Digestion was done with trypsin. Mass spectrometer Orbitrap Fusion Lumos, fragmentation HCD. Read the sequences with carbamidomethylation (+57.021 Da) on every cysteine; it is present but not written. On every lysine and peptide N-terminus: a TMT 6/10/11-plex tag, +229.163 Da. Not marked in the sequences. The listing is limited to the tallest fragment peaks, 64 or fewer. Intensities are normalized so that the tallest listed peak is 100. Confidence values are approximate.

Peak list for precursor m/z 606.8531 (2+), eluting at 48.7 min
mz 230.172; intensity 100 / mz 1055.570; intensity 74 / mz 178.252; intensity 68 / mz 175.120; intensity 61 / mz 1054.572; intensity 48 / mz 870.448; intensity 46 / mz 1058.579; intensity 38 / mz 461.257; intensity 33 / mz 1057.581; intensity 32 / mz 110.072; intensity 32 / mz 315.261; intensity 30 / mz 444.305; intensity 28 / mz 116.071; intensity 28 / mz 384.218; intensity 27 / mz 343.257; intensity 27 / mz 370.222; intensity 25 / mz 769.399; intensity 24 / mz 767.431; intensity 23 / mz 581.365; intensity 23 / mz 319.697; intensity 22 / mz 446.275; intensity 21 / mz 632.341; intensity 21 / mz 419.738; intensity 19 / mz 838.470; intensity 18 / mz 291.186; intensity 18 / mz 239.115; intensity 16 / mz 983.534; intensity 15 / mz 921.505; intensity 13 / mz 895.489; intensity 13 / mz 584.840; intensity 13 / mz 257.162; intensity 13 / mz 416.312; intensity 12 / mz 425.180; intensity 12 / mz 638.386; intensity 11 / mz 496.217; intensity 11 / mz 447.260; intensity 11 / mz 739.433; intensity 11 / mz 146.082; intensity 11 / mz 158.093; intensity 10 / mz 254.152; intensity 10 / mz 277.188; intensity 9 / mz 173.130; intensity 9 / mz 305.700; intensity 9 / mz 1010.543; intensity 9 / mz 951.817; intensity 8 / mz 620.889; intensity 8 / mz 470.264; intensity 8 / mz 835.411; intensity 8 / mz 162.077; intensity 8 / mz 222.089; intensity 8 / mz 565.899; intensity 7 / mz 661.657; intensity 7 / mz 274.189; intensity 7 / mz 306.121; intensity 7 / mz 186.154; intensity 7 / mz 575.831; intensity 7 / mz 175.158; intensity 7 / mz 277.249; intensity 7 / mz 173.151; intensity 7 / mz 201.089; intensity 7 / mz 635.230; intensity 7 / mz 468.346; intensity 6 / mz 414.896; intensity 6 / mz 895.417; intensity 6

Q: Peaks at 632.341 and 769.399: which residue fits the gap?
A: Peak-to-peak difference 137.058; matches histidine (H), residue mass 137.059.

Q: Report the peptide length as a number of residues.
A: 9 amino acid residues.

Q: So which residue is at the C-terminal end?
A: Arginine [R].

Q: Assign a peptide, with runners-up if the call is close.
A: LTHGQ(deam)ATVR
Probability: 0.99
Lower-ranked matches: none

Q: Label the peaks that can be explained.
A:
175.120	y1
274.189	y2
446.275	y4
632.341	y6
769.399	y7
870.448	y8
343.257	b1
444.305	b2
581.365	b3
638.386	b4
319.697	b4(2+)
767.431	b5
384.218	b5(2+)
838.470	b6
419.738	b6(2+)
470.264	b7(2+)
158.093	y1-NH3
257.162	y2-NH3
921.505	b7-H2O
461.257	b7-H2O(2+)
315.261	a1
416.312	a2
739.433	a5
201.089	int Q(deam)A
239.115	int TH
425.180	int THGQ(deam)
110.072	imm(H)
230.172	cleaved tag

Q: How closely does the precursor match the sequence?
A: Expected m/z 606.8485; deviation +7.5 ppm.